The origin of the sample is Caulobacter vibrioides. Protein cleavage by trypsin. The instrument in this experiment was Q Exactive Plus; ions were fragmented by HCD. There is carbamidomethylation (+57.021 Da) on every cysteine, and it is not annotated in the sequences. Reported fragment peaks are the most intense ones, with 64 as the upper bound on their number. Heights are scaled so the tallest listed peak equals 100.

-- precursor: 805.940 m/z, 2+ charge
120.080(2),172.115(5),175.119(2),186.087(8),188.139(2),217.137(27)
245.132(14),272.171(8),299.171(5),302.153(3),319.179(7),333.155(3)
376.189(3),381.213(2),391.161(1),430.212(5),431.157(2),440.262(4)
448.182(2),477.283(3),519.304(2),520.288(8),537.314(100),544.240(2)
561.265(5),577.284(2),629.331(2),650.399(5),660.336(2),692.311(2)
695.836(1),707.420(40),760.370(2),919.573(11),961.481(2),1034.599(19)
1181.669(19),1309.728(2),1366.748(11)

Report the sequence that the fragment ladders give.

The precursor at m/z 805.940 with charge 2+ has a neutral mass of 1609.865 Da.

In the y series, reading runs from the C-terminus and begins at water plus a proton (19.018):
y1 175.119: +156.101 = R
y2 272.171: +97.052 = P
y4 440.262: +168.091 = a mass that would fit A + P
y5 537.314: +97.052 = P
y6 650.399: +113.085 = L/I
y7 707.420: +57.021 = G
y9 919.573: +212.153 = a mass that would fit L/I + V
y10 1034.599: +115.026 = D
y11 1181.669: +147.070 = F
y12 1309.728: +128.059 = Q
y13 1366.748: +57.020 = G
MH+ - last y ion: 244.12 = a mass that would fit F + P, or L/I + M

For the b series, read from the N-terminus and start from a proton (1.007):
b2 245.132: +244.125 = a mass that would fit F + P, or L/I + M
b3 302.153: +57.021 = G
b4 430.212: +128.059 = Q
b5 577.284: +147.072 = F
b6 692.311: +115.027 = D
b ion 961.481: +269.170 = a mass that would fit L/I + R

Reading, N- to C-terminus: [244.125 Da]GQFD[212.153 Da]GLP[168.091 Da]PR (unresolved stretches are given as masses). Read L as L or I.

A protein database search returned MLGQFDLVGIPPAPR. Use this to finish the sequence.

The gap of 244.125 is ML, calculated 244.125.
The gap of 212.153 is LV, calculated 212.152.
The gap of 168.091 is PA, calculated 168.090.
Calculated mass 1609.865 Da; observed 1609.865 Da.

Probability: 99%
Peak labels:
175.119: y1
272.171: y2
440.262: y4
537.314: y5
650.399: y6
707.420: y7
919.573: y9
1034.599: y10
1181.669: y11
1309.728: y12
1366.748: y13
245.132: b2
302.153: b3
430.212: b4
577.284: b5
692.311: b6
961.481: b9
520.288: y5-NH3
217.137: a2
186.087: internal-GQ
299.171: internal-LGQ
333.155: internal-GQF
376.189: internal-FDL
391.161: internal-QFD
448.182: internal-GQFD
120.080: imm. F